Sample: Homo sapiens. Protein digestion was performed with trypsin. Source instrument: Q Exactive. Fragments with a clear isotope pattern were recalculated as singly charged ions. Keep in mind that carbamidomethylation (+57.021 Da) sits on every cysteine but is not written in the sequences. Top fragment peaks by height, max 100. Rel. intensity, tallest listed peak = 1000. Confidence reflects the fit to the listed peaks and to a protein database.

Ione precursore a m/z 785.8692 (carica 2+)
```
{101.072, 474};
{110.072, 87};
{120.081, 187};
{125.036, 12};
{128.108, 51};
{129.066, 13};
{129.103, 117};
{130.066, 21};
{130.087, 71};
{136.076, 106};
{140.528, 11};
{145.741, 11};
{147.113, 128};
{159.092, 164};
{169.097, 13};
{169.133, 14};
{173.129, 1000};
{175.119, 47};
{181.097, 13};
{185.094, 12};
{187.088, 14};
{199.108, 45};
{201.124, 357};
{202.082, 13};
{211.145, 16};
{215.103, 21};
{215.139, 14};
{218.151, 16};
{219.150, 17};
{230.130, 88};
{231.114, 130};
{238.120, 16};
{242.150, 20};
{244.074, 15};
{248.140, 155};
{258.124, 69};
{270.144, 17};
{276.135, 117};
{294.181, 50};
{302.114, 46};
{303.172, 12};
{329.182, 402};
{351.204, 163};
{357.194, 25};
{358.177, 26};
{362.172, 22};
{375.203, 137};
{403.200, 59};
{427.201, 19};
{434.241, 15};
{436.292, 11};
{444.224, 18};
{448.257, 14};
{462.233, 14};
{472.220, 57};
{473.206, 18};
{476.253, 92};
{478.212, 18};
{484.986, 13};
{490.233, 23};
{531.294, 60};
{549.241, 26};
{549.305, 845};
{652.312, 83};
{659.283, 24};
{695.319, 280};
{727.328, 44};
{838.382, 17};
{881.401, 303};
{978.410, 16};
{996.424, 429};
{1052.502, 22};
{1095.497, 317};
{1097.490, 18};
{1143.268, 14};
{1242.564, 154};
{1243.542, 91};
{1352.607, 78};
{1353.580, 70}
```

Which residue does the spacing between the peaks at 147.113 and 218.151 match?
Observed difference: 71.038. Matching residue: alanine (A). Residue mass: 71.037.

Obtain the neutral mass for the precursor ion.
Result 1569.724 Da; calc: (m/z − 1.00728) × 2.

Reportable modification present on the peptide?
Yes. Modification entry: oxidation on M8.

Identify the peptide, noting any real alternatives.
AFGVTRSM[Oxidation]WADDAK
Match confidence: 98%

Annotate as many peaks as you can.
y(1) (147.113), y(2) (218.151), y(9) (1095.497), b(3) (276.135), b(4) (375.203), b(5) (476.253), b(9) (1052.502), b(12) (1353.580), y(1)-18 (129.103), y(1)-17 (130.087), y(2)-17 (201.124), b(3)-18 (258.124), b(4)-18 (357.194), a(3) (248.140), a(5) (448.257), imm(F) (120.081), imm(W) (159.092)

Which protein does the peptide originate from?
DNA polymerase eta (POLH, Q9Y253), residues 56 to 69.